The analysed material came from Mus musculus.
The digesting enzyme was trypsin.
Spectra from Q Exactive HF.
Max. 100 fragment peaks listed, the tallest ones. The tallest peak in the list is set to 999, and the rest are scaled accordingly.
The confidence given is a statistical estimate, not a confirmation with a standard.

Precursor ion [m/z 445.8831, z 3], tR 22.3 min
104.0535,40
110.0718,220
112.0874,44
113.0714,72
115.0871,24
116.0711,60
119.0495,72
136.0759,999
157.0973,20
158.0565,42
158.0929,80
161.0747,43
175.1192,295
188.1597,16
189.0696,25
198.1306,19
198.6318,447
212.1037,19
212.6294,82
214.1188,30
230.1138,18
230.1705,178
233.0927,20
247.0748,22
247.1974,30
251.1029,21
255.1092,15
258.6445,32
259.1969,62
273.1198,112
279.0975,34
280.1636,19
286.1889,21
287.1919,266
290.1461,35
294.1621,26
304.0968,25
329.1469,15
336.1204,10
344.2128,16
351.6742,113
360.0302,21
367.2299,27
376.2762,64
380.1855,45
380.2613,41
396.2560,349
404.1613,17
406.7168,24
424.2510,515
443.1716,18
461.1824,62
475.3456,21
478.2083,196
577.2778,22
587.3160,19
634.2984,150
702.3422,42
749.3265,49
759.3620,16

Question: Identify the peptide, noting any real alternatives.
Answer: [TMT6plex]-GHYDGVGMDR [99%]

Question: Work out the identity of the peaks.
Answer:
| m/z | ion |
|---|---|
| 104.0535 | Imm-M |
| 110.0718 | Imm-H |
| 112.0874 | Imm-R-NH3 |
| 136.0759 | Imm-Y |
| 157.0973 | internal GV |
| 158.0929 | y1-NH3 |
| 161.0747 | internal GM-CO |
| 175.1192 | y1 |
| 189.0696 | internal GM |
| 212.6294 | b2^2+ |
| 214.1188 | internal GVG |
| 230.1705 | cleaved tag |
| 247.0748 | internal MD |
| 251.1029 | internal YD-CO |
| 259.1969 | a1 |
| 273.1198 | y2-NH3 |
| 279.0975 | internal YD |
| 287.1919 | b1 |
| 290.1461 | y2 |
| 294.1621 | b3^2+ |
| 304.0968 | internal GMD |
| 329.1469 | internal DGVG |
| 336.1204 | internal YDG |
| 351.6742 | b4^2+ |
| 380.1855 | b5^2+ |
| 396.2560 | a2 |
| 404.1613 | y3-NH3 |
| 424.2510 | b2 |
| 461.1824 | y4-NH3 |
| 478.2083 | y4 |
| 577.2778 | y5 |
| 587.3160 | b3 |
| 634.2984 | y6 |
| 702.3422 | b4 |
| 749.3265 | y7 |
| 759.3620 | b5 |

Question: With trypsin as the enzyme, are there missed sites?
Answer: No site was missed.

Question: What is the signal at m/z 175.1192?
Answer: The signal at m/z 175.1192 corresponds to y1, namely the last residue (R), charge 1+.

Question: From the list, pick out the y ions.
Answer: y1, y2, y4, y5, y6 and y7.